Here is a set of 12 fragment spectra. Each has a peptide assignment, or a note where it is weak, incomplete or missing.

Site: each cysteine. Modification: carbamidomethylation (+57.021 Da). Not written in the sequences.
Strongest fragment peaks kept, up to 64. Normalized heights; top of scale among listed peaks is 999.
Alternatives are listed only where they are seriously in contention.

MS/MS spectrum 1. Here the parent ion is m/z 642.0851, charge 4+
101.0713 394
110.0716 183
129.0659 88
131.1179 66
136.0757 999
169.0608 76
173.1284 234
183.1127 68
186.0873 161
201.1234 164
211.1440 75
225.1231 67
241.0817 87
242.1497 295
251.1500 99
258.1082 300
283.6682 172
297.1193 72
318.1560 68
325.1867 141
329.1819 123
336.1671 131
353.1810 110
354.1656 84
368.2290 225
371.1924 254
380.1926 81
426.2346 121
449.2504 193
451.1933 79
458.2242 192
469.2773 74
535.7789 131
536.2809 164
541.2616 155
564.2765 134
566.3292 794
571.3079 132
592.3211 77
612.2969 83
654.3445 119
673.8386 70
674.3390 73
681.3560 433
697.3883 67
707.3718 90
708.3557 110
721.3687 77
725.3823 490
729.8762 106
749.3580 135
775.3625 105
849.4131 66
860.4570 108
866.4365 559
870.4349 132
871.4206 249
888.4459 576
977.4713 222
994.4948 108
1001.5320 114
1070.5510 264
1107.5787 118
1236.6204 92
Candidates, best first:
* LPLNTDAYLSLQELQGQDPTHLV (99%)
Fragment assignments:
y3	368.23
y4	469.28
y5	566.33
y5²⁺	283.67
y6	681.36
y8	866.44
y9	994.49
y10	1107.58
y11	1236.62
b2	211.14
b6	654.34
b7	725.38
b8	888.45
b9	1001.53
y8-NH3	849.41
y9-NH3	977.47
y12-H2O²⁺	673.84
b7-H2O	707.37
b7-NH3	708.36
b8-H2O	870.43
b8-NH3	871.42
b10-H2O	1070.55
a7	697.39
internal LS-CO	173.13
internal LS-H2O	183.11
internal QG	186.09
internal LS	201.12
internal LQ	242.15
internal HL	251.15
internal QE	258.11
internal PTH-H2O	318.16
internal PLN	325.19
internal LNT	329.18
internal PTH	336.17
internal LQE-H2O	353.18
internal LQE	371.19
internal PLNT	426.23
internal PTHL	449.25
internal DPTH	451.19
internal SLQE	458.22
internal PLNTD	541.26
internal PLNTDA	612.30
Q immonium	101.07
H immonium	110.07
Y immonium	136.08
y12-H2O²⁺+i	674.34

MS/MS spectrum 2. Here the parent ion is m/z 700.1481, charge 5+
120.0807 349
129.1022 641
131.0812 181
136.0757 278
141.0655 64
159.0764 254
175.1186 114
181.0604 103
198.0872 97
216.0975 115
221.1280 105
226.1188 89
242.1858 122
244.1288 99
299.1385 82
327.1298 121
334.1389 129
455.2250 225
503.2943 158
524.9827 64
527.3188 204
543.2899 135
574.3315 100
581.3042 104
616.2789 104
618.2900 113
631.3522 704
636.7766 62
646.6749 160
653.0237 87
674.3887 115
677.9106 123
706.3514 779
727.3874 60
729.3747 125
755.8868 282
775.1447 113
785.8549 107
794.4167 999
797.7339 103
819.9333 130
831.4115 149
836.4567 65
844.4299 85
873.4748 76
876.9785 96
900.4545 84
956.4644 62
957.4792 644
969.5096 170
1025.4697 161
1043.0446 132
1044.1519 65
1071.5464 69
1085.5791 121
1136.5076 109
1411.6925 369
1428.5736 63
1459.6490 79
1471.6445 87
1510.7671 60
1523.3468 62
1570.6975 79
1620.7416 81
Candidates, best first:
* ASQNSFRIEYDTFGELKVPNDKYYGAQTVR (90%)
Fragment assignments:
y1	175.12
y4	503.29
y5	574.33
y6	631.35
y7	794.42
y8	957.48
y9	1085.58
y9²⁺	543.29
y12	1411.69
y12²⁺	706.35
y13	1510.77
y13²⁺	755.89
y14²⁺	819.93
y17²⁺	969.51
y17³⁺	646.67
y18²⁺	1043.04
y19³⁺	729.37
b2	159.08
b2-H2O	141.07
a2	131.08
internal SQ-H2O	198.09
internal SQ	216.10
internal LK	242.19
internal DK	244.13
internal PND	327.13
internal FGE	334.14
internal PNDK	455.23
internal PNDKY	618.29
F immonium	120.08
Y immonium	136.08

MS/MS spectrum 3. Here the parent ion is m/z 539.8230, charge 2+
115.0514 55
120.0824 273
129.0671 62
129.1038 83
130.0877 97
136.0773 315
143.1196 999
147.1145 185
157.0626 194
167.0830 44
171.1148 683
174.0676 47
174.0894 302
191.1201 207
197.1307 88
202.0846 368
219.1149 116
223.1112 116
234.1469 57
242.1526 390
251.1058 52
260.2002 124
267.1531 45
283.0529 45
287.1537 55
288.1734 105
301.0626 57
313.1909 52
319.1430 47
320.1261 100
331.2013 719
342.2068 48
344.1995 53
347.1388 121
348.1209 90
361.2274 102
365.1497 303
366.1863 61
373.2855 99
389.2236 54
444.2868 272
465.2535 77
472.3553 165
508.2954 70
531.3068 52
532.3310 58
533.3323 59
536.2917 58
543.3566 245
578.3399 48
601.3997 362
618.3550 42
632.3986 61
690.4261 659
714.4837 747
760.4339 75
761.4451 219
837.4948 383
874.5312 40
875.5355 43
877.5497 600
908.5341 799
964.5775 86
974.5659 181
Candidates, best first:
* AVAFFVLPSK (99%)
Fragment assignments:
y1	147.11
y2	234.15
y3	331.20
y4	444.29
y5	543.36
y6	690.43
y7	837.49
y8	908.53
b2	171.11
b3	242.15
b4	389.22
b5	536.29
y1-H2O	129.10
y1-NH3	130.09
y3-H2O	313.19
a2	143.12
a4	361.23
a5	508.30
precursor-NH3²⁺	531.31
internal AF-CO	191.12
internal AF	219.11
internal AFF	366.19
internal VAFF	465.25
F immonium	120.08

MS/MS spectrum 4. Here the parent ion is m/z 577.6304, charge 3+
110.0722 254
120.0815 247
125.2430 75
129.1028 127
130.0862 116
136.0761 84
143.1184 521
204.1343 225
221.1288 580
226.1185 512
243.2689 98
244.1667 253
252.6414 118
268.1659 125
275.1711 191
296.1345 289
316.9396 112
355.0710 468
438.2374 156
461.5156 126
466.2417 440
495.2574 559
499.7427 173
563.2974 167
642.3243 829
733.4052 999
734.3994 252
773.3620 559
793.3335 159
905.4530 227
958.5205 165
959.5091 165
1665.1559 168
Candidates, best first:
* GLSAHPVAPQMFGYAGK (99%)
Fragment assignments:
y2	204.13
y3	275.17
y4	438.24
y5	495.26
y6	642.32
y7	773.36
y9²⁺	499.74
b5	466.24
b6	563.30
b8	733.41
b10	958.52
y1-H2O	129.10
y1-NH3	130.09
a2	143.12
internal PQ	226.12
internal PVA	268.17
internal SAH	296.13
H immonium	110.07
F immonium	120.08
Y immonium	136.08

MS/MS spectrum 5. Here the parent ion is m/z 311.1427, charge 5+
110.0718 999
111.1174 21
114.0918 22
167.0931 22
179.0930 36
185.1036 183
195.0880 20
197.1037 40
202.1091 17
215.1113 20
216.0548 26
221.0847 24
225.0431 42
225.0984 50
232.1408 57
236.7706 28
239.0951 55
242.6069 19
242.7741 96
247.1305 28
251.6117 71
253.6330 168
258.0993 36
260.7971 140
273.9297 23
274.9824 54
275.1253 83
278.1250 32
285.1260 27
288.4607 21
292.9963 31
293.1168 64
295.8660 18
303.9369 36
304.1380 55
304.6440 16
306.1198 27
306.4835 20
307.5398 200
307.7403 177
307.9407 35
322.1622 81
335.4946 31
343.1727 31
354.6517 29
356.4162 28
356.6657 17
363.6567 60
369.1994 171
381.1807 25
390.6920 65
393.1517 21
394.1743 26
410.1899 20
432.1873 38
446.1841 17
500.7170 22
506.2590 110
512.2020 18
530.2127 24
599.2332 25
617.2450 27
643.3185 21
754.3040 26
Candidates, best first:
* EGHSHSHHHHHRG (99%)
Fragment assignments:
y2	232.14
y3	369.20
y3²⁺	185.10
y4	506.26
y4²⁺	253.63
y5	643.32
y5²⁺	322.16
y5³⁺	215.11
y6²⁺	390.69
y6³⁺	260.80
y7³⁺	306.48
y8³⁺	335.49
y9³⁺	381.18
y10³⁺	410.19
y11⁵⁺	273.93
b3-H2O	306.12
b4-H2O	393.15
b5-H2O	530.21
b6-H2O	617.25
b7-H2O	754.30
b8-H2O²⁺	446.18
precursor-H2O⁵⁺	307.54
precursor-NH3⁵⁺	307.74
internal GH-CO	167.09
internal GH	195.09
internal HS-CO	197.10
internal HS	225.10
internal HH-CO	247.13
internal HH	275.13
H immonium	110.07
precursor-NH3⁵⁺+i	307.94

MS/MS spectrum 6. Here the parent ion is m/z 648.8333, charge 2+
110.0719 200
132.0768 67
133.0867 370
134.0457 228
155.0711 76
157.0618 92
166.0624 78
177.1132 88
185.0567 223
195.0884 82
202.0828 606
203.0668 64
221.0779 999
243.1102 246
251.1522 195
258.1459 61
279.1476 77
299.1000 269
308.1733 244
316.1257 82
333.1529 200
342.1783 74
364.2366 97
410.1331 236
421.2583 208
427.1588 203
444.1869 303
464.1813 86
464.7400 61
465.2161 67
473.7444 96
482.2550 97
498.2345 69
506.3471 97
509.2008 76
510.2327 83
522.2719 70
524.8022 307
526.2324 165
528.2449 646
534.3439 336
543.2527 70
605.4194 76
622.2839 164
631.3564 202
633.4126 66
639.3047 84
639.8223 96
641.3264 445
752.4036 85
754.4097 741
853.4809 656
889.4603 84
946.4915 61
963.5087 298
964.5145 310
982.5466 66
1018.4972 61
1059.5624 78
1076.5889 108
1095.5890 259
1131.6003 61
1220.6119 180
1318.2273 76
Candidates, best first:
* SNNQVLLHGISD (99%)
Fragment assignments:
y1	134.05
y2	221.08
y5	528.24
y6	641.33
y7	754.41
y8	853.48
y10	1095.59
b2	202.08
b3	316.13
b4	444.19
b5	543.25
b9	963.51
b9²⁺	482.26
b10	1076.59
y2-H2O	203.07
y5-H2O	510.23
y9-NH3	964.51
b2-NH3	185.06
b3-NH3	299.10
b4-NH3	427.16
b5-NH3	526.23
b6-NH3	639.30
b7-NH3	752.40
b8-NH3	889.46
b9-NH3	946.49
b9-NH3²⁺	473.74
b10-NH3	1059.56
precursor-H2O²⁺	639.82
internal HG	195.09
internal NQ	243.11
internal LH	251.15
internal GIS	258.15
internal LHG	308.17
internal NQV	342.18
internal LLH	364.24
internal LLHG	421.26
H immonium	110.07

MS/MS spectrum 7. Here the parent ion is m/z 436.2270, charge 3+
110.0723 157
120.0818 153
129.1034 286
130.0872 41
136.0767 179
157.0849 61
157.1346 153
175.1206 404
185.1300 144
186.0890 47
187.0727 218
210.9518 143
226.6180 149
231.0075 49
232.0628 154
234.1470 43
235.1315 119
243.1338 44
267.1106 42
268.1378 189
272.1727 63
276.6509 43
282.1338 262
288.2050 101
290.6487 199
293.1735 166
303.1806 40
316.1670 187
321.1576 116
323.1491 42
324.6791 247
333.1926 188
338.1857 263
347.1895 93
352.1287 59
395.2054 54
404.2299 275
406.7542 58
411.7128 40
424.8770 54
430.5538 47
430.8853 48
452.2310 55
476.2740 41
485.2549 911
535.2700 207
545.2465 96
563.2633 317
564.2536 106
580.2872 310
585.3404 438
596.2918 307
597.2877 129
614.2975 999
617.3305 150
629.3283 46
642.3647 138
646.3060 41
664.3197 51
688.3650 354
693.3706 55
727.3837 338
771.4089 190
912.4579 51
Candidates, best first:
* KEHGQIEFYR (99%)
Fragment assignments:
y1	175.12
y2	338.19
y3	485.25
y3²⁺	243.13
y4	614.30
y5	727.38
y7	912.46
b3	395.21
b4	452.23
b4²⁺	226.62
b5	580.29
b5²⁺	290.65
b6	693.37
b6²⁺	347.19
b7²⁺	411.71
y2-NH3	321.16
y4-H2O	596.29
b5-NH3	563.26
b5-NH3²⁺	282.13
precursor-NH3³⁺	430.55
internal GQ	186.09
internal EH	267.11
internal HGQ	323.15
H immonium	110.07
F immonium	120.08
Y immonium	136.08
precursor-NH3³⁺+i	430.89

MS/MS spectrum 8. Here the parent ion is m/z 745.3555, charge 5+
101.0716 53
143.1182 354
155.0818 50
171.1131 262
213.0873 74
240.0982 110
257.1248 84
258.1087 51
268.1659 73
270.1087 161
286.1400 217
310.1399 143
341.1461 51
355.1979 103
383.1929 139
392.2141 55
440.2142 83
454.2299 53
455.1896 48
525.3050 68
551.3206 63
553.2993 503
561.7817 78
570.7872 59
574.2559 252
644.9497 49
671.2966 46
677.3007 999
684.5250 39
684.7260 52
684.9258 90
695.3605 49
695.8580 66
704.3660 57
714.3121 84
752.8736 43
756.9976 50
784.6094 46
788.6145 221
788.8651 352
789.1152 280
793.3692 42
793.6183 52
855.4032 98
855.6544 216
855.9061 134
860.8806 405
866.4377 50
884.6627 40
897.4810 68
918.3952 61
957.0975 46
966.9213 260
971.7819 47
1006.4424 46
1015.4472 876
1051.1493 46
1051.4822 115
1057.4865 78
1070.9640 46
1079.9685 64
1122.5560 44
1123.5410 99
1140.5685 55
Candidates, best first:
* CPSKAVDPGLPSVKQEPPDPEEDKEENKDDSASK (60%)
Fragment assignments:
y4	392.21
y15²⁺	860.88
y15³⁺	574.26
y16²⁺	918.40
y17²⁺	966.92
y17³⁺	644.95
y18²⁺	1015.45
y18³⁺	677.30
y19²⁺	1079.97
b8	855.40
b11	1122.56
b11²⁺	561.78
y18-H2O²⁺	1006.44
y19-H2O²⁺	1070.96
internal PGL	268.17
internal DPG	270.11
internal AVD	286.14
internal PPD	310.14
internal GLPS	355.20
internal AVDP	383.19
internal PGLPSV	551.32
Q immonium	101.07

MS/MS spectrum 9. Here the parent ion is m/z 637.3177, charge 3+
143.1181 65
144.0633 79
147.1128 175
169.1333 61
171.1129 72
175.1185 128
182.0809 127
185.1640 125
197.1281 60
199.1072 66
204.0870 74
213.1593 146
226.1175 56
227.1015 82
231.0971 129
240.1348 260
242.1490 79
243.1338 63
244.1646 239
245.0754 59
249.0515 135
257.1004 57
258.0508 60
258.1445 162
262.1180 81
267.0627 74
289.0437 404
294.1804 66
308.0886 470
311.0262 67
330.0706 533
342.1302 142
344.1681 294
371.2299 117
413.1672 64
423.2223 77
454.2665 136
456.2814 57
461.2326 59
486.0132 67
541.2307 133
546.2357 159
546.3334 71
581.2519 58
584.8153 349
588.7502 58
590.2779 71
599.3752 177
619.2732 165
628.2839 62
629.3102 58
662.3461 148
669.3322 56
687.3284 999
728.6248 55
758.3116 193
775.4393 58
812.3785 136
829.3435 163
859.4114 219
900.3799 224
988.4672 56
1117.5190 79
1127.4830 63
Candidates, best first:
* EKPEPVLEETAPEDAQK (99%)
Fragment assignments:
y1	147.11
y4	461.23
y5	590.28
y6	687.33
y6²⁺	344.17
y8	859.41
y9	988.47
b2	258.14
b2-H2O	240.13
b6-H2O	662.35
b7-H2O	775.44
internal PED	342.13
internal APED	413.17
internal PEPV	423.22

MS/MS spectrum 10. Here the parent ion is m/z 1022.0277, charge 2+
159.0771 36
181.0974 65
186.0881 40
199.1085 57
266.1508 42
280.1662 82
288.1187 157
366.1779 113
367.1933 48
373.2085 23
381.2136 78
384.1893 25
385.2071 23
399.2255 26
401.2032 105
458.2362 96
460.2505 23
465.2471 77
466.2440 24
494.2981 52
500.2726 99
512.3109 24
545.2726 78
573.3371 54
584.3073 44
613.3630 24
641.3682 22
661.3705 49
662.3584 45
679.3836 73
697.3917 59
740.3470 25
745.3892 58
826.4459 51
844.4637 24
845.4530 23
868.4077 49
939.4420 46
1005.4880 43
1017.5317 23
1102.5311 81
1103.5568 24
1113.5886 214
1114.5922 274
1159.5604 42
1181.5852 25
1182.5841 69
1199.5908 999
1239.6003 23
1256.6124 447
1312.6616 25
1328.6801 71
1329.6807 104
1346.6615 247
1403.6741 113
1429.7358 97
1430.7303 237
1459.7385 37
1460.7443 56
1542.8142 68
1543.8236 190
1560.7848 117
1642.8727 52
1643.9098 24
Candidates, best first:
* TGEIVLTQ(deam)SPGTLSLSPGER (90%)
Fragment assignments:
y4	458.24
y5	545.27
y7	745.39
y11	1113.59
y13	1329.68
y14	1430.73
y15	1543.82
y16	1642.87
b2	159.08
b3	288.12
b4	401.20
b5	500.27
b6	613.36
y13-NH3	1312.66
a4	373.21
internal SLSP	385.21
internal GEIV	399.23
y11+i	1114.59
Apparently also in the isolation window: ANPTVTLFPPSSEELQANK [z=2] - b2 186.09, b4 384.19, y4 460.25, y5 573.34, b6 584.31, b7 697.39, b8 844.46, y9 1005.49, y11 1199.59, y12 1346.66

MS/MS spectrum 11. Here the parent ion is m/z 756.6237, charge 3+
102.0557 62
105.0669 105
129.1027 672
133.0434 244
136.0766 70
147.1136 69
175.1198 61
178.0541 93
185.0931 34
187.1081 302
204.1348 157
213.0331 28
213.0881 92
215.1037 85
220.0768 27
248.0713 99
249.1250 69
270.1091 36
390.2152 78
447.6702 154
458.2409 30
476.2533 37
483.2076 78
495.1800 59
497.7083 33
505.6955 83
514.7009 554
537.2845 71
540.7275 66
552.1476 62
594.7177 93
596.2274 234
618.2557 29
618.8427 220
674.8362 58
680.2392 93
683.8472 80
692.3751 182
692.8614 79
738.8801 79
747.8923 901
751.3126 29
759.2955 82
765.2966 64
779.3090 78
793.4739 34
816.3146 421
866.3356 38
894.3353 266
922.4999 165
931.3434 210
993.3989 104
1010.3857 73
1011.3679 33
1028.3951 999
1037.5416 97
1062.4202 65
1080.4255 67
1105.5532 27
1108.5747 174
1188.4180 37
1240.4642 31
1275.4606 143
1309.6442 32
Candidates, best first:
* DVKCDM(ox)EVSCPDGYTCCR (99%)
Fragment assignments:
y1	175.12
y3	495.18
y4	596.23
y5	759.30
y6	816.31
y7	931.34
y8	1028.40
y8²⁺	514.70
y9	1188.42
y9²⁺	594.72
y10	1275.46
b2	215.10
b5	618.26
b6	765.30
b7	894.34
b7²⁺	447.67
b8	993.40
b9	1080.43
b9²⁺	540.73
b10	1240.46
y8-H2O	1010.39
y8-NH3	1011.37
y8-H2O²⁺	505.70
b9-H2O	1062.42
a2	187.11
a7	866.34
internal PD-CO	185.09
internal PD	213.09
internal SC-CO	220.08
internal SC	248.07
internal PDG	270.11
internal CDM(ox)E	552.15
E immonium	102.06
C(cam) immonium	133.04
Y immonium	136.08

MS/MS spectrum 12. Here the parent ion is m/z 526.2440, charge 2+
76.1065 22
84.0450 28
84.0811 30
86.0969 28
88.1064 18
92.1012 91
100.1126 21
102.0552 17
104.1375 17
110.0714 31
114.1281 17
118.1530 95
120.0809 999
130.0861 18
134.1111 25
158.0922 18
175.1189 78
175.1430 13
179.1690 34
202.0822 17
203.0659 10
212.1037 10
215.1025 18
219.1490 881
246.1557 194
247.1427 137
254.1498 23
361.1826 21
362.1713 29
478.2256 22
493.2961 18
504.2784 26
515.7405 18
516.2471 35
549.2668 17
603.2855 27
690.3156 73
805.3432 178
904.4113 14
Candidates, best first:
* FVDSNQDAR (99%)
Fragment assignments:
y1	175.12
y2	246.16
y3	361.18
y5	603.29
y6	690.32
y7	805.34
y8	904.41
b2	247.14
b3	362.17
y1-NH3	158.09
a2	219.15
internal SN	202.08
internal DS	203.07
internal VD	215.10
Q-NH3 immonium	84.05
F immonium	120.08

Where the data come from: Origin (species): Homo sapiens. The peptide ions were fragmented by HCD.